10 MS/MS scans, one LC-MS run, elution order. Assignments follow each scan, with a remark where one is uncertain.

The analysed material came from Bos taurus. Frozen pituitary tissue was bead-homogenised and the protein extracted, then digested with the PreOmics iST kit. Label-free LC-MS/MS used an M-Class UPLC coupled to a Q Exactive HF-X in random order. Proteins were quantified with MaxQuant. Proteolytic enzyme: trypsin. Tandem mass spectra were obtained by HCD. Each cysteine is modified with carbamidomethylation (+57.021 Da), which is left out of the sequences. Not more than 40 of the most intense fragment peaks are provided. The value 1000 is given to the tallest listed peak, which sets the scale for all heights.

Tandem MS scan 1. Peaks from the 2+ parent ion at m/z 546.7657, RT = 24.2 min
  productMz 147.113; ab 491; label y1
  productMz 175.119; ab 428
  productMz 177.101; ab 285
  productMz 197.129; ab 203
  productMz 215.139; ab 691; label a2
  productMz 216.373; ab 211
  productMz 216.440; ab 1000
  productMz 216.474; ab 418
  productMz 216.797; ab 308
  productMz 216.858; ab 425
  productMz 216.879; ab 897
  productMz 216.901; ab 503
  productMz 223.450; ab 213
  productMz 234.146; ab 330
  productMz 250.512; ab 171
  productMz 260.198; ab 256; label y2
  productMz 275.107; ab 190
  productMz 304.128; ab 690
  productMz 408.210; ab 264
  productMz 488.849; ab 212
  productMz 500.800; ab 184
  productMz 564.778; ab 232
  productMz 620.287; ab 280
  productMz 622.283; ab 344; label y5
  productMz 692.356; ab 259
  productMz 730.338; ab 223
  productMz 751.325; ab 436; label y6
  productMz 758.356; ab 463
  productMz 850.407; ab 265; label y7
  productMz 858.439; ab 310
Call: EIVESCDLK, good
Modified residues: only the fixed ones
Mass error: -0.0 ppm
From protein: Protein transport protein Sec31A (SEC31A, A0AAA9SZZ0)

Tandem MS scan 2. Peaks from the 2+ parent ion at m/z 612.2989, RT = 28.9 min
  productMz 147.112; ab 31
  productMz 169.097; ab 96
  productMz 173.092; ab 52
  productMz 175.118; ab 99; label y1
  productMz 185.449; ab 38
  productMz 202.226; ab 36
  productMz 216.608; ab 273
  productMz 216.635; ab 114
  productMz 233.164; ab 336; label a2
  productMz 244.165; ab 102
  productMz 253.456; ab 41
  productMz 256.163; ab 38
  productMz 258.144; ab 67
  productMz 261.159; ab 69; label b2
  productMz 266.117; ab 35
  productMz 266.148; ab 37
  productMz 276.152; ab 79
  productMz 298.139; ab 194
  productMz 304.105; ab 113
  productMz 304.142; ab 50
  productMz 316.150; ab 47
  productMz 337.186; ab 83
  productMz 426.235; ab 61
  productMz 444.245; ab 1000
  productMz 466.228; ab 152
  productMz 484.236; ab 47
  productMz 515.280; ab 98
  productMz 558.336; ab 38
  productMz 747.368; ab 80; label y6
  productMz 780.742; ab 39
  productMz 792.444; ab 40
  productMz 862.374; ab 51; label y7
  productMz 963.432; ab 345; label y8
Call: FITDNTVEER, fair

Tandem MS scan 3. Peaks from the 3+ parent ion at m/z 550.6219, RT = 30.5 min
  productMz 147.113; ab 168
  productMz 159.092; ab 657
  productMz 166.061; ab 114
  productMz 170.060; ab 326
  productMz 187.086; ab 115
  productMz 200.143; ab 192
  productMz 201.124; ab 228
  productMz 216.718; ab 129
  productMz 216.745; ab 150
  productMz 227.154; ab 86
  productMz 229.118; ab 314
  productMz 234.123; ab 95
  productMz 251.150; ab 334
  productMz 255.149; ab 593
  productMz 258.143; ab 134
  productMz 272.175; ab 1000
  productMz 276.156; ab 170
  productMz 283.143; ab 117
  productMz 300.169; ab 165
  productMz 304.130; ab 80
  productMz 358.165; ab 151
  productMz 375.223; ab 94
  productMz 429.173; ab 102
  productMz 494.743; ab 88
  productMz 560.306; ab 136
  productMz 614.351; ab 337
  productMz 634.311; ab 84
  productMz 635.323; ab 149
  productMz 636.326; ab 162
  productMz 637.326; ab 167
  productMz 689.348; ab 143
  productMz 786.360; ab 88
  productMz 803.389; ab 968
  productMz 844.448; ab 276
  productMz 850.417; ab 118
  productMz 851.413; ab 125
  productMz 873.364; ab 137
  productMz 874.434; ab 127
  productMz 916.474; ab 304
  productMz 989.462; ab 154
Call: unidentified

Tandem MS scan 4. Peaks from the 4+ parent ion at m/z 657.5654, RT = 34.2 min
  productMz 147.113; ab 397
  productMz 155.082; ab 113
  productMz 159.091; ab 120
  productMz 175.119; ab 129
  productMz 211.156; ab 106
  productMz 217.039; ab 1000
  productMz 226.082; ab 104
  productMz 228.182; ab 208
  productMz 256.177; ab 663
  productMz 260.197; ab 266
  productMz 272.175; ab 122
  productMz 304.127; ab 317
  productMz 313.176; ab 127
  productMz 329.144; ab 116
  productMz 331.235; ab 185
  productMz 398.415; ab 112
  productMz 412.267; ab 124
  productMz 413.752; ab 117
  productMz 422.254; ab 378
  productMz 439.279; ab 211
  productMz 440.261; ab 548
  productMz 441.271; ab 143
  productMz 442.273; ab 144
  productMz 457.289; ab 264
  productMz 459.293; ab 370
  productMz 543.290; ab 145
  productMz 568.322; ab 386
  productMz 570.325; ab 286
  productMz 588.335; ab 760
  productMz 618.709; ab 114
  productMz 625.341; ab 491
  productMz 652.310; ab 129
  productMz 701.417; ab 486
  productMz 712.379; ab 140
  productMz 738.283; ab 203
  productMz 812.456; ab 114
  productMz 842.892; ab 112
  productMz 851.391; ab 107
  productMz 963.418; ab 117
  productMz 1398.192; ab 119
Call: not identified

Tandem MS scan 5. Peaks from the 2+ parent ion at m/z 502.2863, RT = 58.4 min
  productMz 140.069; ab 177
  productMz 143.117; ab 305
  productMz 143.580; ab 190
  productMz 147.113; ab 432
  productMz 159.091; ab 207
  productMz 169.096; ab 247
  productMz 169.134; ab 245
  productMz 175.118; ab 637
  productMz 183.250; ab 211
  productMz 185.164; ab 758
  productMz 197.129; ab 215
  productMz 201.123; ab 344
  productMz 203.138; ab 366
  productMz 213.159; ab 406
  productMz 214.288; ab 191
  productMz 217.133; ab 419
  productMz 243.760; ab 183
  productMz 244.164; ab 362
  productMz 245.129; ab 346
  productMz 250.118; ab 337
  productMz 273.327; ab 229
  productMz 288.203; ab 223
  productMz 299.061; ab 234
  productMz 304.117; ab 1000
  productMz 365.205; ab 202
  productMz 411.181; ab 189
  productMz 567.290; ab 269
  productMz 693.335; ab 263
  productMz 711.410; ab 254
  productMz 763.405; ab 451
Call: none found

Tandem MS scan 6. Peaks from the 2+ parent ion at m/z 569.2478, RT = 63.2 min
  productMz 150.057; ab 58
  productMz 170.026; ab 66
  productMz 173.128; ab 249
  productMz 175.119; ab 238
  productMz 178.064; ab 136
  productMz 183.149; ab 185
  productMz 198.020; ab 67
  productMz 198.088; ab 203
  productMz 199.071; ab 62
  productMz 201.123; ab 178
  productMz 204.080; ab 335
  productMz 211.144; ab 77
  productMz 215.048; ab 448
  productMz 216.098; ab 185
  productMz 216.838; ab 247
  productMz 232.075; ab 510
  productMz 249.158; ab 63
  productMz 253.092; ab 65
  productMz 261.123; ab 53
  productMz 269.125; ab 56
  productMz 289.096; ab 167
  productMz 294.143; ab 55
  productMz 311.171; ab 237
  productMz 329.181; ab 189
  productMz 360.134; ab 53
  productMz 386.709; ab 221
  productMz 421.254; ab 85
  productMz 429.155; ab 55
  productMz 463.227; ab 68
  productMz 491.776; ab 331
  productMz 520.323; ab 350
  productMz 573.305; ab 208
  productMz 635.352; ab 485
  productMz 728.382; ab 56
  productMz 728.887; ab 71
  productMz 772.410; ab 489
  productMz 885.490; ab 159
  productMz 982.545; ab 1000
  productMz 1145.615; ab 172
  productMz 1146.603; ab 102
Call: unassigned

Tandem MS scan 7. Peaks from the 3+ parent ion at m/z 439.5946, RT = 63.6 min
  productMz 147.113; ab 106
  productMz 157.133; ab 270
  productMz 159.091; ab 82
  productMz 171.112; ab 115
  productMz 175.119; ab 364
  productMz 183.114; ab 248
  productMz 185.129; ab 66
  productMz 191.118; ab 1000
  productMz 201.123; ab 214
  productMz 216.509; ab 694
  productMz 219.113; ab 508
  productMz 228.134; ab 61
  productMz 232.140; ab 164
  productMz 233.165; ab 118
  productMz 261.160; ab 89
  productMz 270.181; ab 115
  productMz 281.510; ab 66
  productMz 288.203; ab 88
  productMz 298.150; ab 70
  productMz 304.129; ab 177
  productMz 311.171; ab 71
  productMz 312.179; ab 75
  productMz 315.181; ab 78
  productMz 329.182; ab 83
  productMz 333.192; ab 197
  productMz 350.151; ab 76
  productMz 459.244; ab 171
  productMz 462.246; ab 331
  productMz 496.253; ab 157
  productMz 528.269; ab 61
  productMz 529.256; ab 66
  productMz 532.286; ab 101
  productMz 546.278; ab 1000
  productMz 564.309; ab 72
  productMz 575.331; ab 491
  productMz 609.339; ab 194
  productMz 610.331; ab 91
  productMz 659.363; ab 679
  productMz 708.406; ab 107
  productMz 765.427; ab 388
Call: unidentified
Seems to contain ions of: LGVLYWK [z=2] - 147.11 is y1; 171.11 is b2; 270.18 is b3; 333.19 is y2; 496.25 is y3; 609.34 is y4; 708.41 is y5; 765.43 is y6

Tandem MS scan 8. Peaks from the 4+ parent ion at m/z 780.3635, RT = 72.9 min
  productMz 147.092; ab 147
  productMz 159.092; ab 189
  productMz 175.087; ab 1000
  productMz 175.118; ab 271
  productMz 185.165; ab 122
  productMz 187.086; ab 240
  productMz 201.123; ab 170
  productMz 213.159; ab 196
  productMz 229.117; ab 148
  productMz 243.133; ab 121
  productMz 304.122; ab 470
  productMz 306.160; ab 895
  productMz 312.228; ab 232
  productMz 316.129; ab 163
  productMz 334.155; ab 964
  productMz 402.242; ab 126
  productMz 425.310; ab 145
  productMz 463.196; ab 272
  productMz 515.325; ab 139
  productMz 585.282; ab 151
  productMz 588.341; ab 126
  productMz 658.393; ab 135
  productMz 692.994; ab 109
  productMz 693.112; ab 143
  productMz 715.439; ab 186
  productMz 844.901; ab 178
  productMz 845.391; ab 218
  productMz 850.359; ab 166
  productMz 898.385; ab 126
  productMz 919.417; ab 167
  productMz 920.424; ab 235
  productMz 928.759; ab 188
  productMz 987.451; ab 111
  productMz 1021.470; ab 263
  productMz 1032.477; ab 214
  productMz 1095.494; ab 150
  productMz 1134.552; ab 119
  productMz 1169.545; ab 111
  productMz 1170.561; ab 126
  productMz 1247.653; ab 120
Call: unidentified

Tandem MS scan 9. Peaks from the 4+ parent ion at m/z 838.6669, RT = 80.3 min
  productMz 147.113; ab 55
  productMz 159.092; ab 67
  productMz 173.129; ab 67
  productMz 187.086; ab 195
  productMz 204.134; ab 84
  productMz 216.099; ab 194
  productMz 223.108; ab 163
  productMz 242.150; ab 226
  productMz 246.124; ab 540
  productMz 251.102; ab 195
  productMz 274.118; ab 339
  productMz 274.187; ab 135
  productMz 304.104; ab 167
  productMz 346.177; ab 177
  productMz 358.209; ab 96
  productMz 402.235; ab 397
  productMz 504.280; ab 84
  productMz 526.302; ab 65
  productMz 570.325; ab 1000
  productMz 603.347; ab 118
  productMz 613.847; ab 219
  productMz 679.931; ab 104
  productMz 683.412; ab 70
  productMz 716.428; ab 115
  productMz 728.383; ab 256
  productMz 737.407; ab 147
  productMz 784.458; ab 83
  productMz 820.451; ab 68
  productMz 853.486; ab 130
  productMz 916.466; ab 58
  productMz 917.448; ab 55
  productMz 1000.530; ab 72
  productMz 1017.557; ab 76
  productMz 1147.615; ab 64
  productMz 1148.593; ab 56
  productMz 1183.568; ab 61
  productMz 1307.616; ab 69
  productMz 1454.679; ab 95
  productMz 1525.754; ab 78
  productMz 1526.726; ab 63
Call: not identified

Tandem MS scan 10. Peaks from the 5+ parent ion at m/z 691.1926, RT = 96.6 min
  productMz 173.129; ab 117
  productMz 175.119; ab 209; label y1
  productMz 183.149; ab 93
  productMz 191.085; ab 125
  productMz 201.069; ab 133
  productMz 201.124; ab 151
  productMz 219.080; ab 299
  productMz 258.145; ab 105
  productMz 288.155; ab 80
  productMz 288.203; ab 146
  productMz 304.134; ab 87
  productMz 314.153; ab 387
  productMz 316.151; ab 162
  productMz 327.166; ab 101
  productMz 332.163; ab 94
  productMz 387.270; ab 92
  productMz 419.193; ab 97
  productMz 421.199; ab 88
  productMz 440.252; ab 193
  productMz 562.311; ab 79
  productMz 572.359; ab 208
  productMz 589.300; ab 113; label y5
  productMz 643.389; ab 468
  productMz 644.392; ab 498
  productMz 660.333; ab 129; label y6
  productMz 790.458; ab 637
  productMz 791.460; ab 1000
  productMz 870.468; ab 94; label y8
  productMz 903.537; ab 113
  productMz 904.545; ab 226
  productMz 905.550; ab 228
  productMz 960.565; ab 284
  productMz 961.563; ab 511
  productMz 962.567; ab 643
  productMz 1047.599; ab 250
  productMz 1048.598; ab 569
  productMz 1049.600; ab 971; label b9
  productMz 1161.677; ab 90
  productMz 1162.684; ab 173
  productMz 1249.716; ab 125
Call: KKPIQEPEVPQLDVPSLRPIFGIPLADAVER, tentative
Further peaks fit a co-eluting peptide: MSLSGLFANAVLR [z=2] - 219.08 is b2; 288.20 is y2; 332.16 is b3; 387.27 is y3; 419.19 is b4; 643.39 is y6; 790.46 is y7; 903.54 is y8; 960.57 is y9; 1047.60 is y10